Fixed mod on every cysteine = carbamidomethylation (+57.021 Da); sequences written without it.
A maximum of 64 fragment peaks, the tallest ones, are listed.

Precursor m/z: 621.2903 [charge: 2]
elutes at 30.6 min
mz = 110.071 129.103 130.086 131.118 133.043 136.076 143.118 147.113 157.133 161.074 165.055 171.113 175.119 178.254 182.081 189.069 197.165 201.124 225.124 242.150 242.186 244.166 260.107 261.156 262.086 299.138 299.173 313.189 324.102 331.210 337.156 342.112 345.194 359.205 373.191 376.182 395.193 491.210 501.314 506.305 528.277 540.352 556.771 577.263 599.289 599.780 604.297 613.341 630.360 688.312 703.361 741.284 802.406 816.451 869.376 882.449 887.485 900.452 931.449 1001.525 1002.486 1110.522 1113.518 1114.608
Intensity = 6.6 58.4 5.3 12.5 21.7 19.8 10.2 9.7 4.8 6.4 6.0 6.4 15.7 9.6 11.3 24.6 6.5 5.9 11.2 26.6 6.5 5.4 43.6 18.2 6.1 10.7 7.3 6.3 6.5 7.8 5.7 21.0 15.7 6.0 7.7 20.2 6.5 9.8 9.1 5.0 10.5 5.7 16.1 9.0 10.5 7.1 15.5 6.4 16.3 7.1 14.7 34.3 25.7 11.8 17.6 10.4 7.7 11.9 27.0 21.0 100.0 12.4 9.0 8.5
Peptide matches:
1) MGAIKPGGSTCY - very high, 99%
PTMs: only the fixed ones
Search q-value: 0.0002
Precursor neutral mass: 1240.566 Da
Peak labels: 133.04: C(cam) immonium | 136.08: Y immonium | 161.07: a2 | 182.08: y1 | 189.07: b2 | 242.15: internal-GAI | 260.11: b3 | 324.10: y2-H2O | 342.11: y2 | 345.19: a4 | 373.19: b4 | 741.28: y7 | 869.38: y8 | 882.45: b10-H2O | 900.45: b10 | 1110.52: y11

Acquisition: The biological material was derived from Moorella thermoacetica ATCC 39073. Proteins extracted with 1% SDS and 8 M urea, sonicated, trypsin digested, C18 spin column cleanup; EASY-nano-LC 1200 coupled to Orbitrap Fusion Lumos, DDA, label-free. Recorded for this sample: strain: ATCC 39073. The proteins were cleaved with trypsin. Setup: Orbitrap Fusion Lumos, HCD.